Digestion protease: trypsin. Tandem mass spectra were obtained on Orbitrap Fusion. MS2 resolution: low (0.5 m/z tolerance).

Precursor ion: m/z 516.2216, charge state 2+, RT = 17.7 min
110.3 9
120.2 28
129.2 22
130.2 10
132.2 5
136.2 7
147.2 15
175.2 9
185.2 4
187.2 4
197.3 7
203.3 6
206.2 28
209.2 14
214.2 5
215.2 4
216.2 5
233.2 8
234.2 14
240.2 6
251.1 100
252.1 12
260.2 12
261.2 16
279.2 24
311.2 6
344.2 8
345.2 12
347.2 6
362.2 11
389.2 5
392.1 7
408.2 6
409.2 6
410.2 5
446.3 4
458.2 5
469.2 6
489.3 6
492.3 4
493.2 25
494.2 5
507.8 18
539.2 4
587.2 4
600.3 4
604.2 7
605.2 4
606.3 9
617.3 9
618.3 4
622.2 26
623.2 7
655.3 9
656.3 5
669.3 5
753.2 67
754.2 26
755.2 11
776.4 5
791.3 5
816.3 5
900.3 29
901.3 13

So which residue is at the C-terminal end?
Lysine, K.

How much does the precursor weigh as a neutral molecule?
It is 1030.429 Da, since (m/z − 1.00728) × 2 gives that value.

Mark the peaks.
[(147.2, "y1"), (234.2, "y2"), (362.2, "y3"), (493.2, "y4"), (622.2, "y5"), (753.2, "y6"), (900.3, "y7"), (279.2, "b2"), (539.2, "b4"), (129.2, "y1-H2O"), (216.2, "y2-H2O"), (344.2, "y3-H2O"), (345.2, "y3-NH3"), (604.2, "y5-H2O"), (261.2, "b2-H2O"), (392.1, "b3-H2O"), (251.1, "a2"), (120.2, "F immonium"), (494.2, "y4+i"), (623.2, "y5+i"), (754.2, "y6+i"), (901.3, "y7+i")]

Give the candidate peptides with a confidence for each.
MFMEMQSK [99%]

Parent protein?
Regulatory protein zeste (apt-RB, D3DMD0, Drosophila melanogaster), residues 471 to 478 (not unique: other genes encoding it, 1).

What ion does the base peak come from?
Peak at m/z 251.1, assigned a2: the first 2 residues (MF), charge 1+, minus CO.

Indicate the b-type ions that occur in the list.
b2 and b4.